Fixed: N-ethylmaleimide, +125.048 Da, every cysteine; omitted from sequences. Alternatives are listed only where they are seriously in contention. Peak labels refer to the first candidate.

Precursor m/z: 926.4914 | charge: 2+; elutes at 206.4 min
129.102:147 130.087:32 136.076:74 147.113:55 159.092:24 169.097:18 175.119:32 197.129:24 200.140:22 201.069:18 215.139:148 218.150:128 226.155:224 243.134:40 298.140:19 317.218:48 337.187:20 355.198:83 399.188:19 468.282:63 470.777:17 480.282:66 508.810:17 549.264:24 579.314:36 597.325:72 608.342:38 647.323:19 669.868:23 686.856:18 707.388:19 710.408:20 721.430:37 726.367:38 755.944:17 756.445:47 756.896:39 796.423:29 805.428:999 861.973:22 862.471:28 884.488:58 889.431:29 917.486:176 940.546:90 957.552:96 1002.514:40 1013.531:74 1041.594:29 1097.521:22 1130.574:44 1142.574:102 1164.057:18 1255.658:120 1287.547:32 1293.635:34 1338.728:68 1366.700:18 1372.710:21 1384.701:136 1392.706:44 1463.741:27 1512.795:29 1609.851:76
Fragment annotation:
y1-H2O	129.102
y1-NH3	130.087
Y immonium	136.076
y1	147.113
y2-H2O	200.140
a2	215.139
y2	218.150
internal PK	226.155
b2	243.134
y3	317.218
internal PKE-H2O	337.187
internal PKE	355.198
b4	468.282
y4	480.282
b5-H2O	579.314
b5	597.325
y5	608.342
b11²⁺	686.856
b6	710.408
y6	721.430
internal PKELEE	726.367
y12²⁺	756.896
y13-H2O²⁺	796.423
y13²⁺	805.428
y14²⁺	861.973
y14²⁺+i	862.471
y7	884.488
parent-H2O²⁺	917.486
y8	1013.531
y9	1142.574
y10	1255.658
y11-H2O	1366.700
b11	1372.710
y11	1384.701
y12	1512.795
y13	1609.851
Leading candidate: EIPKELEEYLQYVAK - 99%
Modified residues: none
Chemical formula: C86H134N18O27
Error: +0.9 ppm
Bond coverage: 14 of 14
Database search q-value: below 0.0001
Taxon: Drosophila melanogaster

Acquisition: Species: Drosophila melanogaster. The sample: strain: S2R+; material: cells; genotype: control knockdown (lacZ dsRNA). Digestion enzyme: trypsin. Instrument: Q Exactive Plus, HCD.